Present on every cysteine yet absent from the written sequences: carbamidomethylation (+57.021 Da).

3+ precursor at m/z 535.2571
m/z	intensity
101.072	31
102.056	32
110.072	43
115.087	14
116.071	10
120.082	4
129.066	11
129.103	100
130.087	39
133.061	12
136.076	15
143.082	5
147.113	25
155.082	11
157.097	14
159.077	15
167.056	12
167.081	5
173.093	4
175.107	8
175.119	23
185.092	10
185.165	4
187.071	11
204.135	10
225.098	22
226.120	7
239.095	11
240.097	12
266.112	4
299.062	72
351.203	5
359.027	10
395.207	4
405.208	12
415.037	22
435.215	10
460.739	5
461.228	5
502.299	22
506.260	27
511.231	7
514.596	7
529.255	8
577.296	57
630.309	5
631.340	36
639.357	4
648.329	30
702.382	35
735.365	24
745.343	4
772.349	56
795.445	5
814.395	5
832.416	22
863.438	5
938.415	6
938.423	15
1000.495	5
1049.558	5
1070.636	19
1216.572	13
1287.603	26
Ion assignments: y1 175.119, y3 405.208, y4 506.260, y5 577.296, y6 648.329, y7 735.365, y8 832.416, b8 772.349, b10-H2O 938.423, p-H2O+++ 529.255, Imm-E 102.056
Call: KTGPEGSDPSAATTER
Assignment confidence: 0.90
Chemical formula: C64H106N20O28
Calculated mass: 1602.7485 Da
Precursor error: +0.6 ppm
Bonds covered: 7 of 15
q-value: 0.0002
From protein: Uncharacterized protein (Tb07.21H15.140, Q57XT9)
Precursor neutral mass: 1602.749 Da

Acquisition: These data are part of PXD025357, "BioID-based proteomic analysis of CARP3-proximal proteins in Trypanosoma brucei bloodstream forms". The analysed material came from Trypanosoma brucei. The proteins were cleaved with trypsin. Instrument | Q Exactive. Fragments with a clear isotope pattern were recalculated as singly charged ions.